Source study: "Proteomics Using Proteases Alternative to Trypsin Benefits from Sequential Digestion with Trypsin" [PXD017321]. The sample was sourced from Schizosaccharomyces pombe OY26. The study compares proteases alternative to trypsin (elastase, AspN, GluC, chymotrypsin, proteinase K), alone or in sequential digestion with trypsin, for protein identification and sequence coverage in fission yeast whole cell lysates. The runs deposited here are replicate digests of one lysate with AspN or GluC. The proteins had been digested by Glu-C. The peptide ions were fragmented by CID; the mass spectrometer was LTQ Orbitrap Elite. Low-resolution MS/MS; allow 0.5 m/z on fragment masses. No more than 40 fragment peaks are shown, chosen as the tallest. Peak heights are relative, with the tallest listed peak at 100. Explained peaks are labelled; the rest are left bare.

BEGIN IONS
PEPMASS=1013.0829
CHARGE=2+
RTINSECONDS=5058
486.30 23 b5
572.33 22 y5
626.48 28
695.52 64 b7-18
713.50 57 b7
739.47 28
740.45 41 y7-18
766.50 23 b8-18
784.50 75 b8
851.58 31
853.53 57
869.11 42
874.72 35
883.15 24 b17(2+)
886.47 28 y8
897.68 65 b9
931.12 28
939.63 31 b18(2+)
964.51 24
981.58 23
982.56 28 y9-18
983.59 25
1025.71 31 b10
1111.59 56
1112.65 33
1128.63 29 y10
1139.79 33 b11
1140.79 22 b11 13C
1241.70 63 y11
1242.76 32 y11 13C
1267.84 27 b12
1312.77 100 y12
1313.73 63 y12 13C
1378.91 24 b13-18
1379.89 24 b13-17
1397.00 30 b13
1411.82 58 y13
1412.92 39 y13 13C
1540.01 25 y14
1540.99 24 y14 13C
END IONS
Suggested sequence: LTSAIKVALQNKEGPTLIE
Confidence in the match: confident, 99%
Could also be: none
Modifications: none; Elemental formula: C90H157N23O29; Precursor mass error: -0.3 ppm; Share of listed intensity explained: 73%; Bond coverage: 12 of 18; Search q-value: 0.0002; Neutral mass: 2024.151 Da; Order not fixed by the main ion series: L1-I5, P15-L17